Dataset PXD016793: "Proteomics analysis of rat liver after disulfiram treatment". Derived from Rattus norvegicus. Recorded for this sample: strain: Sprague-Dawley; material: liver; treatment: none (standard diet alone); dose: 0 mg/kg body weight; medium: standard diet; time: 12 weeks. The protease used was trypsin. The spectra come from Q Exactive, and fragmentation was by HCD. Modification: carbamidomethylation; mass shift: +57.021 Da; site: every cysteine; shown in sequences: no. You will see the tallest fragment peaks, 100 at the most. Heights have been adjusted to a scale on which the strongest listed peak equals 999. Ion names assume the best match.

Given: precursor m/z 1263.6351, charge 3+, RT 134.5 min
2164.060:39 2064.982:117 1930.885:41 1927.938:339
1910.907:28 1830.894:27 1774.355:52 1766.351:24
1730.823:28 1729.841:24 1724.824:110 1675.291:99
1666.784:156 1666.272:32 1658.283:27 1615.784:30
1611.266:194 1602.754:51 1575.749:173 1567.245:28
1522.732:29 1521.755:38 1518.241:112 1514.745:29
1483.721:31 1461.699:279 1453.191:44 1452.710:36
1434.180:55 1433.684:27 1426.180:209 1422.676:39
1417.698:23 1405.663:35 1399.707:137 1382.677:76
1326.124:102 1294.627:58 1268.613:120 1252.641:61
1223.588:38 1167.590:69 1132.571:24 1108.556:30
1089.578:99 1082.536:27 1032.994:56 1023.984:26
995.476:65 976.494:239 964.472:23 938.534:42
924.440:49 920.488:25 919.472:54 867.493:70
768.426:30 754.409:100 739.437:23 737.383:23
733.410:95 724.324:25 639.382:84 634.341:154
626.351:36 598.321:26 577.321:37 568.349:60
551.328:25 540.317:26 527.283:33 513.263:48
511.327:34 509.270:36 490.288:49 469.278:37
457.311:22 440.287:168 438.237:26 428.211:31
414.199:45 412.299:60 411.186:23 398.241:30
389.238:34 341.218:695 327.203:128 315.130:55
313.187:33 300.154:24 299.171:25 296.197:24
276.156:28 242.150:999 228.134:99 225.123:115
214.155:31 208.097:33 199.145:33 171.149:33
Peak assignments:
- y(2) +EK, 276.156
- y(3) +L, 389.238
- y(4) +T, 490.288
- y(5) +S, 577.321
- y(6) +G, 634.341
- y(7) +V, 733.410
- y(9) +GE, 919.472
- y(10) +G, 976.494
- y(11) +I, 1089.578
- y(12) +Y, 1252.641
- y(13) +F, 1399.707
- y(14) +D, 1514.745
- y(15) +T, 1615.784
- y(16) +N, 1729.841
- y(17) +T, 1830.894
- y(18) +P, 1927.938
- y(18)++, 964.472
- y(19) +H, 2064.982
- y(19)++, 1032.994
- y(20) +V, 2164.060
- y(20)++, 1082.536
- y(22)++ +AV, 1167.590
- y(24)++ +SD, 1268.613
- y(25)++ +D, 1326.124
- y(26)++ +I, 1382.677
- y(27)++ +S, 1426.180
- y(28)++ +A, 1461.699
- y(29)++ +I, 1518.241
- y(30)++ +D, 1575.749
- y(31)++ +A, 1611.266
- y(32)++ +Q, 1675.291
- y(33)++ +V, 1724.824
- y(34)++ +V, 1774.355
- b(2) +LQ, 242.150
- b(3) +V, 341.218
- b(4) +V, 440.287
- b(5) +Q, 568.349
- b(6) +A, 639.382
- b(7) +D, 754.409
- b(8) +I, 867.493
- b(9) +A, 938.534
- y(18)-NH3, 1910.907
- y(19)-H2O++, 1023.984
- y(28)-H2O++, 1452.710
- y(28)-NH3++, 1453.191
- y(30)-NH3++, 1567.245
- y(31)-NH3++, 1602.754
- y(32)-NH3++, 1666.784
- b(2)-NH3, 225.123
- b(5)-NH3, 551.328
- b(7)-NH3, 737.383
- a(2), 214.155
- VV-CO internal, 171.149
- VV internal, 199.145
- QV internal, 228.134
- VQA internal, 299.171
- ADI internal, 300.154
- QAD internal, 315.130
- QVV internal, 327.203
- VVQA internal, 398.241
- VQAD internal, 414.199
- QADI internal, 428.211
Best candidate: LQVVQADIASIDSDAVVHPTNTDFYIGGEVGSTLEK
Posterior probability: 99%
Monoisotopic mass: 3787.8792 Da; Error: +1.1 ppm; Bond coverage: 30 of 35; Protein: Core histone macro-H2A (Macroh2a1, A0A140TAB4); Organism: Rattus norvegicus; Neutral mass: 3787.883 Da; Order not shown by the fragments: L1-Q2, S13-D14, A15-V16, G28-E29, E35-K36